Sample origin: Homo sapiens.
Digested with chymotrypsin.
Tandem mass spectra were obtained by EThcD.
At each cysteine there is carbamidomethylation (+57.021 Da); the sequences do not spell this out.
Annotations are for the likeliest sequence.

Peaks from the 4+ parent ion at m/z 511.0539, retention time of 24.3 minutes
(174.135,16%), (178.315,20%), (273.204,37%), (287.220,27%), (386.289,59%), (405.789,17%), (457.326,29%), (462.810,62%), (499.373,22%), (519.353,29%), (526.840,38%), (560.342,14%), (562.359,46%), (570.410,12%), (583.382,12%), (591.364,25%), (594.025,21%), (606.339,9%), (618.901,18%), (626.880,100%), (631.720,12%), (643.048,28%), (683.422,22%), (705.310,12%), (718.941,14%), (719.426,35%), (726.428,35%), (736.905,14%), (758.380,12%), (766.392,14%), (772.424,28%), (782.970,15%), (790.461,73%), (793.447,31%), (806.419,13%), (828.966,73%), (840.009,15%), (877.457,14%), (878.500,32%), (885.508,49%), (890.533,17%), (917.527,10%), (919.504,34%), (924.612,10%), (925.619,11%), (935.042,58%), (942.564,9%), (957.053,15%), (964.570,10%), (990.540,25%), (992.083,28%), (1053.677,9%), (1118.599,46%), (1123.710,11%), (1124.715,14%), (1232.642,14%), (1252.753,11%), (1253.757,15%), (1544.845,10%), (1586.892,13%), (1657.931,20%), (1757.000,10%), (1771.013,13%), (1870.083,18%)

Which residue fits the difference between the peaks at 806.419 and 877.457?
The residue mass of alanine (A) is 71.037, which matches the gap of 71.038.

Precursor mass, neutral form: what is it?
2040.186 Da, which is the difference m/z − 1.00728 multiplied by 4.

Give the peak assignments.
606.339,z5
806.419,z7 +EA
877.457,z8 +A
736.905,z13 2+
772.424,z14 2+ +A
828.966,z15 2+ +I
878.500,z16 2+ +V
287.220,c2 +LR
386.289,c3 +V
499.373,c4 +I
570.410,c5 +A
519.353,c9 2+
583.382,c10 2+ +Q
618.901,c11 2+ +A
683.422,c12 2+ +E
718.941,c13 2+ +A
782.970,c14 2+ +Q
631.720,c17 3+ +KVT
1544.845,z14+H
1657.931,z15+H
1757.000,z16+H

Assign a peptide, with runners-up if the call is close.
{"LRVIAKPKNQAEAQKVTF": 0.98}

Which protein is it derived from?
Nectin-2 (NECTIN2, Q92692), residues 156 to 173.

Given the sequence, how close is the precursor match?
Theoretical m/z = 511.0534, thus error = +1.0 ppm.

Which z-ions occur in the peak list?
z5, z7, z8, z13, z14, z15 and z16.

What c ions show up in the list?
c2, c3, c4, c5, c9, c10, c11, c12, c13, c14 and c17.